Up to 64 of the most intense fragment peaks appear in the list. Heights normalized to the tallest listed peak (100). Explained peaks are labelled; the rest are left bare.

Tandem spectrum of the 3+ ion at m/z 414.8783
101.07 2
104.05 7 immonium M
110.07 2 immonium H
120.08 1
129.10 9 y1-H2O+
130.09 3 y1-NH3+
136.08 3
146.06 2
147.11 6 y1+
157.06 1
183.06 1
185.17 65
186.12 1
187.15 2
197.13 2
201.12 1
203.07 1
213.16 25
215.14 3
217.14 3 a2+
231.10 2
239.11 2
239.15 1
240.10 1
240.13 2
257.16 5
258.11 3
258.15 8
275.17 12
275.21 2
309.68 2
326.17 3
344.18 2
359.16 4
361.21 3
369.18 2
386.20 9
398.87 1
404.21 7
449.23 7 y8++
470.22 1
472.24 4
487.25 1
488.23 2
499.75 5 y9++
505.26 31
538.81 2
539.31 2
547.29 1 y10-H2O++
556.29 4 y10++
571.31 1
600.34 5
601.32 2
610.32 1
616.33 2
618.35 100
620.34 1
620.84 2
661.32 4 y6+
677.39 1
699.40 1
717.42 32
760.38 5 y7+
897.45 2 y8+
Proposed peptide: MLTHVDENGVK (fairly high, 90%)
Elemental formula: C52H87N15O18S; Calculated mass: 1241.6074 Da; Error: +4.5 ppm; Share of listed intensity explained: 13%; Bond coverage: 6 of 10; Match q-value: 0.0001; Order not fixed by the main ion series: D6-V10
Probable co-eluting peptide: IVITEQK, charge 2, m/z 415.75; its peaks: b2+ 213.16, y2+ 275.17, y3+ 404.21, y4+ 505.26, y5+ 618.35, y6+ 717.42

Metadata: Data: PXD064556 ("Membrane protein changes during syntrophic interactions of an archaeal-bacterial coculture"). Species in the dataset: Nitratidesulfovibrio vulgaris str. Hildenborough and Methanococcus maripaludis S2. Recorded for this sample: treatment: monoculture; material: whole cells; medium: CCMA medium, anaerobic, 37 °C; time: stationary phase. The digest was prepared with trypsin. Measured on Orbitrap Exploris 480 (HCD).